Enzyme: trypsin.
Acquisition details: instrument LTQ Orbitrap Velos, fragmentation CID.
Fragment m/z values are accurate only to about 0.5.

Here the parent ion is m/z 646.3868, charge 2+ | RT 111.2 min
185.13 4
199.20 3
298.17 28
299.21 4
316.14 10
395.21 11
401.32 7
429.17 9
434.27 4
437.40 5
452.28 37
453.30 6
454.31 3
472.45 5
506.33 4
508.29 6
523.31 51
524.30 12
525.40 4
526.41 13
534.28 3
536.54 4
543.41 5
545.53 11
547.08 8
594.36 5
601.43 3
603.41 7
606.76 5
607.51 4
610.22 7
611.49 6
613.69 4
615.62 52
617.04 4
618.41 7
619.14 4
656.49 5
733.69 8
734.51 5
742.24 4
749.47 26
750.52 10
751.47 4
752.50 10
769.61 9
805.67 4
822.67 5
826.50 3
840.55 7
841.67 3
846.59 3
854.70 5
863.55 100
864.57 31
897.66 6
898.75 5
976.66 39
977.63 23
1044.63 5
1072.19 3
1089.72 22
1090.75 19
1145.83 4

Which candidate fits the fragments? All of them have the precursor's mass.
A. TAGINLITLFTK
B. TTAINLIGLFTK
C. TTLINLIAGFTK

C - TTLINLIAGFTK. Count the b and y ions that match: 5 for A, 8 for B and 17 for C.

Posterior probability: 99%
Labelled peaks: {"185.13": "b2-H2O", "298.17": "b3-H2O", "316.14": "b3", "395.21": "y3", "401.32": "a4", "429.17": "b4", "434.27": "y4-H2O", "452.28": "y4", "453.30": "y4 isotope", "506.33": "y5-NH3", "523.31": "y5", "524.30": "y5 isotope", "526.41": "b5-NH3", "543.41": "b5", "545.53": "y10++", "618.41": "y6-H2O", "656.49": "b6", "749.47": "y7", "750.52": "y7 isotope", "752.50": "b7-NH3", "769.61": "b7", "822.67": "b8-H2O", "840.55": "b8", "841.67": "b8 isotope", "846.59": "y8-NH3", "863.55": "y8", "864.57": "y8 isotope", "897.66": "b9", "976.66": "y9", "977.63": "y9 isotope", "1044.63": "b10", "1089.72": "y10", "1145.83": "b11"}